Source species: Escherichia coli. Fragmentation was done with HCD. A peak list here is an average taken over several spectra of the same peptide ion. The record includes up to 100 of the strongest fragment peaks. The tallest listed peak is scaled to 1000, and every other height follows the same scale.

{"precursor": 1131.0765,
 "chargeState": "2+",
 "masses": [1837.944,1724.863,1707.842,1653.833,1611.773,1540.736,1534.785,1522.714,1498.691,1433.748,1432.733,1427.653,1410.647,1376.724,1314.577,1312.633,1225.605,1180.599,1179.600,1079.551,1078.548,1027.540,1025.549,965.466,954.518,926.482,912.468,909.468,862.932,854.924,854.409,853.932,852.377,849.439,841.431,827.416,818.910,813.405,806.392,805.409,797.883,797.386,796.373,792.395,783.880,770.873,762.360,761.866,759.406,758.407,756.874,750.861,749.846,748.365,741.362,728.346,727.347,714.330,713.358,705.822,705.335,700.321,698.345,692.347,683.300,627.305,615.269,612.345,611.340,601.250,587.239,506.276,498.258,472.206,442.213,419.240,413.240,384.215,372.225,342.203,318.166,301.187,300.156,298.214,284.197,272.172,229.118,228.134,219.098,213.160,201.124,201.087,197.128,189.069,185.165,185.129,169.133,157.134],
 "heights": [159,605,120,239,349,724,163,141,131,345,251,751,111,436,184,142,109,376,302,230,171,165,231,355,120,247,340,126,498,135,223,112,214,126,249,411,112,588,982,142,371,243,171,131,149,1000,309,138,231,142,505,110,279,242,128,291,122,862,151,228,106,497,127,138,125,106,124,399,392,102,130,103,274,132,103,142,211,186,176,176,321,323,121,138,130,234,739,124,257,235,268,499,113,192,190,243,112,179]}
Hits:
  PVK[Malonyl]GM[Oxidation]LTGPVTILC[Carbamidomethyl]WSFPR - probable
Modified residues: malonylation on K3, oxidation on M5 and carbamidomethylation on C14
Calculated monoisotopic mass: 2260.1384 Da
Explained intensity: 13%
Bond coverage: 11 of 18
Fragment matches: 1180.599 -> y9 M+1, 965.466 -> y7, 1433.748 -> y12 M+1, 1179.600 -> y9, 1432.733 -> y12, 272.172 -> y2, 1079.551 -> y8 M+1, 852.377 -> y6, 1078.548 -> y8, 419.240 -> y3, 758.407 -> y13-H2O(2+), 692.347 -> y5, 615.269 -> b5, 197.128 -> b2, 169.133 -> a2, 506.276 -> y4